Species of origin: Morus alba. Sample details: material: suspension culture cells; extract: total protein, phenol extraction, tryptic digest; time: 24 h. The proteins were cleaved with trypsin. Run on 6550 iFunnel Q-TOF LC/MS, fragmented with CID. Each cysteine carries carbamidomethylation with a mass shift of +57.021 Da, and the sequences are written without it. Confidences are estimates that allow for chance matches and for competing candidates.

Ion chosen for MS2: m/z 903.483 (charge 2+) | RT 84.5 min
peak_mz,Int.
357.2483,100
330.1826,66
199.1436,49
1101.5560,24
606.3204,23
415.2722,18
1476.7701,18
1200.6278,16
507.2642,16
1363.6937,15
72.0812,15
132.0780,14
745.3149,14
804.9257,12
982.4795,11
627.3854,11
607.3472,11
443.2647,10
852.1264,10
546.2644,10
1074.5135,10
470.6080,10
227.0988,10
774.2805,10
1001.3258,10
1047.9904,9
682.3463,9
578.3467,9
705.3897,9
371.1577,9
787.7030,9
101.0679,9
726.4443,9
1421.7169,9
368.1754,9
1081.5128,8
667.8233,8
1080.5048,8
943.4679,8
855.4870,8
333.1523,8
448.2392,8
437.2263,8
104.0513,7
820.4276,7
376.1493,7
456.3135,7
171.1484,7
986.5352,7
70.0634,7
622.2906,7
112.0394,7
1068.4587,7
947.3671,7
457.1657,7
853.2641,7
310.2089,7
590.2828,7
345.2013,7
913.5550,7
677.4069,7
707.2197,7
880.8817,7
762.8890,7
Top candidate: VVMLYVDMEVNGVPLK (99%)
Bonds covered: 11 of 15
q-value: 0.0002
Measured neutral mass: 1804.951 Da
Fragment ions:
357.25	y(3)
456.31	y(4)
627.39	y(6)
726.44	y(7)
855.49	y(8)
986.54	y(9)
1101.56	y(10)
1200.63	y(11)
1363.69	y(12)
682.35	y(12)(2+)
1476.77	y(13)
199.14	b(2)
330.18	b(3)
443.26	b(4)
606.32	b(5)
705.39	b(6)
820.43	b(7)
1080.50	b(9)
171.15	a(2)
415.27	a(4)
677.41	a(6)
310.21	VPL internal
507.26	VMLY internal
70.06	immonium P
72.08	immonium V
104.05	immonium M
1081.51	b(9)+i